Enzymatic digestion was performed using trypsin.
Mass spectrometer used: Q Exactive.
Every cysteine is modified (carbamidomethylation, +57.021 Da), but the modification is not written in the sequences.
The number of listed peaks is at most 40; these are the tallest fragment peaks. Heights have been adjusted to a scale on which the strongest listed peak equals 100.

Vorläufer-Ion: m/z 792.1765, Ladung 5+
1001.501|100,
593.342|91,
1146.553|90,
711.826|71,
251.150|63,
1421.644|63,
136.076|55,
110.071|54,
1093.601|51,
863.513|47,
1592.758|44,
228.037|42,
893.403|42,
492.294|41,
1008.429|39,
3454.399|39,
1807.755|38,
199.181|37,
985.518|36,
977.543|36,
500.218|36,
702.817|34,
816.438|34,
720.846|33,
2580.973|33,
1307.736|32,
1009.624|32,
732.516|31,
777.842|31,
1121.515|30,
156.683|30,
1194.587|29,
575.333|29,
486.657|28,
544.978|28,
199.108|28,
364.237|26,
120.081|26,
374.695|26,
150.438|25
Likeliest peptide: HLIQTPSGCGEQNMIGMTPTVIAVHYLDSTDQWEK [very likely]
Mods: only the fixed ones
Calculated monoisotopic mass: 3955.8543 Da
Error: -2.1 ppm
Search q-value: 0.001
Protein's organism: Bos taurus
Neutral mass: 3955.846 Da
Stretches of unproven order: H1-L2, P6-N13, M14-T18, P19-V24, H25-Y26, S29-K35
Peaks accounted for: 110.071 (immonium H), 136.076 (immonium Y), 199.108 (TP internal), 251.150 (b2), 364.237 (b3), 492.294 (b4), 575.333 (b5-H2O), 593.342 (b5), 702.817 (b13-H2O²⁺), 711.826 (b13²⁺), 816.438 (b8-H2O), 893.403 (y7), 1001.501 (y17²⁺), 1008.429 (y8), 1121.515 (y9), 1421.644 (y11)